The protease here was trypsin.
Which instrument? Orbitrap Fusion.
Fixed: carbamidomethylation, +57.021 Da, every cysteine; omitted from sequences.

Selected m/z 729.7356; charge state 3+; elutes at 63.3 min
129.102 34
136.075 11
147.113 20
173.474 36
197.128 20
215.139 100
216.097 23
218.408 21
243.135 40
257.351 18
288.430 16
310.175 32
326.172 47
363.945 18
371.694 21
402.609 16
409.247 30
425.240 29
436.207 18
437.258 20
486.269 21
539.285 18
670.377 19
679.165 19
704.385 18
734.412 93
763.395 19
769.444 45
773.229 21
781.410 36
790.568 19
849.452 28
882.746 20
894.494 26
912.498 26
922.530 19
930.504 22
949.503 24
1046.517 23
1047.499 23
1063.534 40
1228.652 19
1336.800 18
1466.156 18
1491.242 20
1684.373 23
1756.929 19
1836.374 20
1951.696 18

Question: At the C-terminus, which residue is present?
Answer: K, lysine.

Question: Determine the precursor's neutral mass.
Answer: Using (m/z − 1.00728) × 3, the mass is 2186.185 Da.

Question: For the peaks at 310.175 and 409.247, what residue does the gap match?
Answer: The residue mass of valine (V) is 99.068, which matches the gap of 99.072.

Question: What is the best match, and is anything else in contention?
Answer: EIIEDKALVINTNPVEVYK (very high, 99%)

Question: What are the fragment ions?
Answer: 129.102: y1-H2O | 136.075: immonium Y | 147.113: y1 | 197.128: internal-PV | 215.139: a2 | 216.097: internal-NT | 243.135: b2 | 310.175: y2 | 326.172: internal-PVE | 409.247: y3 | 425.240: internal-PVEV | 670.377: b12++ | 734.412: y6 | 781.410: b7-H2O | 894.494: b8-H2O | 912.498: b8 | 930.504: b17-H2O++ | 949.503: y8 | 1046.517: y9-NH3 | 1063.534: y9

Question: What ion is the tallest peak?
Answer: You are looking at a2 at m/z 215.139, which corresponds to the first 2 residues (EI), charge 1+, minus CO.

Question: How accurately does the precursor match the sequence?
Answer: The m/z calculates to 729.7351, so the error is +0.7 ppm.

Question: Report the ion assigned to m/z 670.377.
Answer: Assignment for m/z 670.377: b12++, i.e. the first 12 residues (EIIEDKALVINT), charge 2+.